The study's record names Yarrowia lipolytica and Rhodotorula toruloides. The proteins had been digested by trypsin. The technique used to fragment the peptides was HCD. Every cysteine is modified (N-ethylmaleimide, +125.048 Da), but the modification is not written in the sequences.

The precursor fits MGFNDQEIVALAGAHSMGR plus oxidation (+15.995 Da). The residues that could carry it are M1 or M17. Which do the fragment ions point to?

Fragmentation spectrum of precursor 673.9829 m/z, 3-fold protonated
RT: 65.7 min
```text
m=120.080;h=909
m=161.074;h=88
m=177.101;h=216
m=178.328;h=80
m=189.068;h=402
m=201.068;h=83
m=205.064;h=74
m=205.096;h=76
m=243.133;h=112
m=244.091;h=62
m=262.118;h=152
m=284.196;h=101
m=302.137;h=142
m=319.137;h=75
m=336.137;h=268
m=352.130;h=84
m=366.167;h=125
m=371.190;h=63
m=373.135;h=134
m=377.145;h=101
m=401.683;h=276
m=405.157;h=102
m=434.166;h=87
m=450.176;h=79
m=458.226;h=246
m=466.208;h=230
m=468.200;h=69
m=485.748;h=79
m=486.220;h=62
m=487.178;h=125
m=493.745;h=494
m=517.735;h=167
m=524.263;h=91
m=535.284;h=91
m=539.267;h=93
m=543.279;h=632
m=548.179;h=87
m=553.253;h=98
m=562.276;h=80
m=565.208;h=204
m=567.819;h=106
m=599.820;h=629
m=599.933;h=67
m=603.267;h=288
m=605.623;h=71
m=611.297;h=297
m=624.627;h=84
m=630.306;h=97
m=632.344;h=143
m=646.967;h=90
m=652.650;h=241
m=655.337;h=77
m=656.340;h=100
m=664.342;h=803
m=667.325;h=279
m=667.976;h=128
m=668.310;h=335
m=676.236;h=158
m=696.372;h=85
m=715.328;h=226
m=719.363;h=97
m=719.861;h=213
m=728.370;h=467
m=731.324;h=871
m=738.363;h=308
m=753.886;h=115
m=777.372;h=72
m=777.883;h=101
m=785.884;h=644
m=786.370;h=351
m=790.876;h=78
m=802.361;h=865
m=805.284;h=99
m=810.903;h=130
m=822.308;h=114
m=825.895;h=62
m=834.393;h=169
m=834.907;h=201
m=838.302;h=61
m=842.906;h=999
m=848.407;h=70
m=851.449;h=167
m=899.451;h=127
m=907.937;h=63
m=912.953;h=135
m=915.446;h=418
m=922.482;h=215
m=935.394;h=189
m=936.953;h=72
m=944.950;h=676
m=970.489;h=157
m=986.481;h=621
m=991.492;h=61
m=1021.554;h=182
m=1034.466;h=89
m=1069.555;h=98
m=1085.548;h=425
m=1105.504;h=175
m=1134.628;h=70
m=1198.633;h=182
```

Compatible with y7 at 731.324, y8 at 802.361 and y16(2+) at 842.906: M17. Not compatible: M1. So it is M17: MGFNDQEIVALAGAHSM(ox)GR.

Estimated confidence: high
Matched peaks:
120.080 imm F
161.074 a2
177.101 internal-GF-CO
189.068 b2
205.064 internal-M(ox)G
205.096 internal-GF
243.133 internal-EI
244.091 internal-DQ
262.118 internal-FN
284.196 internal-IVA
302.137 y5(2+)
319.137 internal-GFN
336.137 b3
366.167 y7(2+)
371.190 internal-QEI
373.135 internal-DQE
377.145 internal-FND
401.683 y8(2+)
434.166 internal-GFND
450.176 b4
458.226 y9(2+)
466.208 y4
486.220 internal-DQEI
487.178 internal-NDQE
493.745 y10(2+)
539.267 y5-CH4SO
543.279 y11(2+)
548.179 b5-NH3
562.276 y16(3+)
565.208 b5
567.819 y12-CH4SO(2+)
599.820 y12(2+)
603.267 y5
611.297 y17(3+)
630.306 y18(3+)
632.344 y13-CH4SO(2+)
652.650 parent-CH4SO(3+)
655.337 y13-H2O(2+)
664.342 y13(2+)
667.325 y7-CH4SO
667.976 parent-H2O(3+)
668.310 parent-NH3(3+)
676.236 b6-NH3
696.372 y14-CH4SO(2+)
719.363 y14-H2O(2+)
719.861 y14-NH3(2+)
728.370 y14(2+)
731.324 y7
738.363 y8-CH4SO
753.886 y15-CH4SO(2+)
777.372 y15-NH3(2+)
785.884 y15(2+)
802.361 y8
805.284 b7-NH3
810.903 y16-CH4SO(2+)
822.308 b7
834.393 y16-NH3(2+)
842.906 y16(2+)
851.449 y9-CH4SO
912.953 y18-CH4SO(2+)
915.446 y9
922.482 y10-CH4SO
935.394 b8
944.950 y18(2+)
986.481 y10
1021.554 y11-CH4SO
1034.466 b9
1085.548 y11
1105.504 b10
1198.633 y12